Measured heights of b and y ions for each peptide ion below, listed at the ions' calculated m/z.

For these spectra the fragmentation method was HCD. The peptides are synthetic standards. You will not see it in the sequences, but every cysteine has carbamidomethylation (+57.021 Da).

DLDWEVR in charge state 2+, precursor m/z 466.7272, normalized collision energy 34
175.1190 ... 36 y1, 229.1183 ... 21 b2, 274.1874 ... 40 y2, 344.1452 ... 5 b3, 403.2299 ... 25 y3,
530.2245 ... 2 b4, 589.3093 ... 65 y4, 704.3362 ... 100 y5

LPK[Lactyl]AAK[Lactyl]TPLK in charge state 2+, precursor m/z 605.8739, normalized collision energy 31
147.1128 ... 38 y1, 211.1441 ... 12 b2, 260.1969 ... 5 y2, 357.2496 ... 16 y3, 411.2602 ... 16 b3,
427.7527 ... 5 b7 2+, 458.2973 ... 3 y4, 476.2791 ... 1 b8 2+, 482.2973 ... 4 b4, 500.8055 ... 1 y8 2+,
549.3319 ... 100 y9 2+, 553.3344 ... 2 b5, 658.4134 ... 4 y5, 729.4505 ... 13 y6, 753.4505 ... 1 b6,
800.4876 ... 34 y7, 854.4982 ... 6 b7, 951.5510 ... 1 b8, 1000.6037 ... 17 y8, 1097.6565 ... 3 y9

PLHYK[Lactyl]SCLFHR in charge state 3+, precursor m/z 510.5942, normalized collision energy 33
156.5926 ... 4 y2 2+, 175.1190 ... 100 y1, 211.1441 ... 9 b2, 230.1268 ... 6 y3 2+, 286.6688 ... 3 y4 2+,
312.1779 ... 33 y2, 348.2030 ... 17 b3, 356.1949 ... 17 b5 2+, 399.7109 ... 7 b6 2+, 459.2463 ... 68 y3,
479.7262 ... 4 b7 2+, 572.3303 ... 35 y4, 711.3824 ... 9 b5, 798.4145 ... 9 b6

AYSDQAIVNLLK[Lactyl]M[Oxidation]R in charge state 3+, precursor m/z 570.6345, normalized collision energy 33
175.1190 ... 29 y1, 235.1077 ... 33 b2, 261.6389 ... 6 y3 2+, 318.1809 ... 12 y4 2+, 322.1544 ... 23 y2,
374.7229 ... 6 y5 2+, 437.1667 ... 6 b4, 522.2704 ... 97 y3, 565.2253 ... 17 b5, 635.3545 ... 100 y4,
636.2624 ... 43 b6, 748.4386 ... 37 y5, 749.3464 ... 28 b7, 848.4149 ... 12 b8, 862.4815 ... 66 y6,
961.5499 ... 46 y7, 962.4578 ... 9 b9, 1074.6340 ... 13 y8, 1145.6711 ... 7 y9

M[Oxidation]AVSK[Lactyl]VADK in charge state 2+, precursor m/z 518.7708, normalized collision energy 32
147.1128 ... 88 y1, 219.0798 ... 54 b2, 262.1397 ... 23 y2, 318.1482 ... 46 b3, 333.1768 ... 34 y3,
405.1802 ... 3 b4, 409.7345 ... 9 y7 2+, 432.2453 ... 26 y4, 605.2963 ... 5 b5, 632.3614 ... 6 y5,
704.3647 ... 2 b6, 719.3934 ... 100 y6, 818.4618 ... 51 y7, 889.4989 ... 36 y8

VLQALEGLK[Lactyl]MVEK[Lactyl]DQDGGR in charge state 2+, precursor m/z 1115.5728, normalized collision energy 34
175.1190 ... 100 y1, 213.1598 ... 42 b2, 289.1619 ... 93 y3, 341.2183 ... 57 b3, 412.2554 ... 46 b4,
532.2474 ... 62 y5, 647.2744 ... 43 y6, 847.3904 ... 31 y7, 976.4330 ... 49 y8, 1075.5015 ... 36 y9,
1206.5419 ... 55 y10, 1406.6580 ... 33 y11, 1576.7635 ... 44 y13

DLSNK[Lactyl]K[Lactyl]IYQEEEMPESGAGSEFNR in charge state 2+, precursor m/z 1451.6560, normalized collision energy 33
175.1190 ... 8 y1, 630.3093 ... 23 b5, 709.3264 ... 12 y6, 830.4254 ... 16 b6, 837.3849 ... 10 y8,
924.4170 ... 9 y9, 1150.5123 ... 100 y11, 1281.5529 ... 19 y12, 1410.5955 ... 13 y13, 1539.6381 ... 11 y14,
1668.6807 ... 13 y15, 1959.8025 ... 12 y17